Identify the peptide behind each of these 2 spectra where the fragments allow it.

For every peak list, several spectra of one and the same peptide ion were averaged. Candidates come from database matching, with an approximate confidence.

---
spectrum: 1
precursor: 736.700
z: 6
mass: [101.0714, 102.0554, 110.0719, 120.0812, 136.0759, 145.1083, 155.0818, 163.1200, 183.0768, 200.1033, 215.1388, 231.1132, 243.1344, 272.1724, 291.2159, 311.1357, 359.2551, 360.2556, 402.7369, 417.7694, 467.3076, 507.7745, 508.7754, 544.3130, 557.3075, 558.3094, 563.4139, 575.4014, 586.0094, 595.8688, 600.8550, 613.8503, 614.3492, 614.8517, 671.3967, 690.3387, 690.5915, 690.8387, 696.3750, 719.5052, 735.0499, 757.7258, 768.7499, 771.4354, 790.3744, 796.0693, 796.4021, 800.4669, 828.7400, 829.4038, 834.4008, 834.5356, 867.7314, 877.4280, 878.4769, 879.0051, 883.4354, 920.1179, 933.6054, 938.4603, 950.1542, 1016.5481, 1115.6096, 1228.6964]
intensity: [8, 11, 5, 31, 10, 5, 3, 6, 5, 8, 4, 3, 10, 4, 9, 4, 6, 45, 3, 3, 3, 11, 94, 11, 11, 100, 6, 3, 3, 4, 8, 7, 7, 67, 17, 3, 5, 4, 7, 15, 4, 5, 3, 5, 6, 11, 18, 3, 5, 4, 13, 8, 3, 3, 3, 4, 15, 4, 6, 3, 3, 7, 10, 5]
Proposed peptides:
  [iTRAQ4plex]-K[iTRAQ4plex]GWSGPDVIIEAQFDDS[Phospho]DSEDRHGNTSGLVDGVK[iTRAQ4plex]K[iTRAQ4plex] - tentative, 40%
  [iTRAQ4plex]-K[iTRAQ4plex]GWSGPDVIIEAQFDDSDS[Phospho]EDRHGNTSGLVDGVK[iTRAQ4plex]K[iTRAQ4plex] - doubtful, 35%
  [iTRAQ4plex]-K[iTRAQ4plex]GWSGPDVIIEAQFDDSDSEDRHGNTS[Phospho]GLVDGVK[iTRAQ4plex]K[iTRAQ4plex] - doubtful, 10%
  [iTRAQ4plex]-K[iTRAQ4plex]GWSGPDVIIEAQFDDSDSEDRHGNT[Phospho]SGLVDGVK[iTRAQ4plex]K[iTRAQ4plex] - doubtful, 10%
The fragments leave the site open.
Protein match: DIS3-like exonuclease 2 (Dis3l2, Q8CI75)
Interpreted peaks for the leading candidate: 291.2159 y(1), 563.4139 y(2), 719.5052 y(4), 360.2556 y(4) 2+, 834.5356 y(5), 417.7694 y(5) 2+, 933.6054 y(6), 467.3076 y(6) 2+, 595.8688 y(9) 2+, 800.4669 y(13) 2+, 586.0094 y(14) 3+, 696.3750 y(17) 3+, 790.3744 y(19) 3+, 828.7400 y(20) 3+, 402.7369 b(5) 2+, 1016.5481 b(7), 508.7754 b(7) 2+, 1115.6096 b(8), 558.3094 b(8) 2+, 1228.6964 b(9), 614.8517 b(9) 2+, 671.3967 b(10) 2+, 771.4354 b(12) 2+, 155.0818 internal GP, 200.1033 internal AQ, 215.1388 internal IE-CO, 243.1344 internal IE, 101.0714 immonium Q, 102.0554 immonium E, 110.0719 immonium H, 120.0812 immonium F, 145.1083 intact tag

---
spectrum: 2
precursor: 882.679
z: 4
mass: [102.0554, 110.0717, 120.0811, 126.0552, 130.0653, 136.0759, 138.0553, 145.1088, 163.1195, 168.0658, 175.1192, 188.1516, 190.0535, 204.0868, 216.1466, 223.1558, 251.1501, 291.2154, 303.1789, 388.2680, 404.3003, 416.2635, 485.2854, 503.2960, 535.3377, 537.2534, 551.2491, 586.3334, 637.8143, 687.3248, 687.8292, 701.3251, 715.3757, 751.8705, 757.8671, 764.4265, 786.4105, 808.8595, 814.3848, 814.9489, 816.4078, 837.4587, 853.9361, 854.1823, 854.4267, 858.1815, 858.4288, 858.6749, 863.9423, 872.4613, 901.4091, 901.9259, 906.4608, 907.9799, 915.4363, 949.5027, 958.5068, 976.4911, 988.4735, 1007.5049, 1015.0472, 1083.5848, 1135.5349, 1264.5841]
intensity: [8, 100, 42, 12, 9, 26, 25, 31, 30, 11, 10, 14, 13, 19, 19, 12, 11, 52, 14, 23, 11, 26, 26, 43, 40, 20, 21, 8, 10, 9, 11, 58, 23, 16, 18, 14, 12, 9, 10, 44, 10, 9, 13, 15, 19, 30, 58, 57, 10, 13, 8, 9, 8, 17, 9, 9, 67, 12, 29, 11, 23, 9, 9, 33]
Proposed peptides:
  [iTRAQ4plex]-ASLSPDASDFEHITADTPSRPLS[Phospho]ATSNPFK[iTRAQ4plex] - tentative, 50%
  [iTRAQ4plex]-ASLSPDASDFEHITADTPS[Phospho]RPLSATSNPFK[iTRAQ4plex] - tentative, 40%
  [iTRAQ4plex]-ASLSPDASDFEHITADT[Phospho]PSRPLSATSNPFK[iTRAQ4plex] - doubtful, 5%
The fragments leave the site open.
Protein match: Cytospin-B (Specc1, Q5SXY1)
Interpreted peaks for the leading candidate: 291.2154 y(1), 535.3377 y(3), 837.4587 y(6), 863.9423 y(14) 2+, 216.1466 b(1), 303.1789 b(2), 416.2635 b(3), 503.2960 b(4), 715.3757 b(6), 786.4105 b(7), 988.4735 b(9), 1135.5349 b(10), 1264.5841 b(11), 701.3251 b(12) 2+, 757.8671 b(13) 2+, 764.4265 y(13)-H3PO4 2+, 814.9489 y(14)-H3PO4 2+, 872.4613 y(15)-H3PO4 2+, 907.9799 y(16)-H3PO4 2+, 958.5068 y(17)-H3PO4 2+, 1015.0472 y(18)-H3PO4 2+, 1083.5848 y(19)-H3PO4 2+, 485.2854 b(4)-H2O, 188.1516 a(1), 388.2680 a(3), 858.1815 parent-H3PO4 4+, 223.1558 internal HI-CO, 251.1501 internal HI, 102.0554 immonium E, 110.0717 immonium H, 120.0811 immonium F, 145.1088 intact tag, 858.4288 parent-H3PO4 4+ 13C, 858.6749 parent-H3PO4 4+ 13C2

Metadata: Sample from Mus musculus. Ion dissociation was performed by HCD.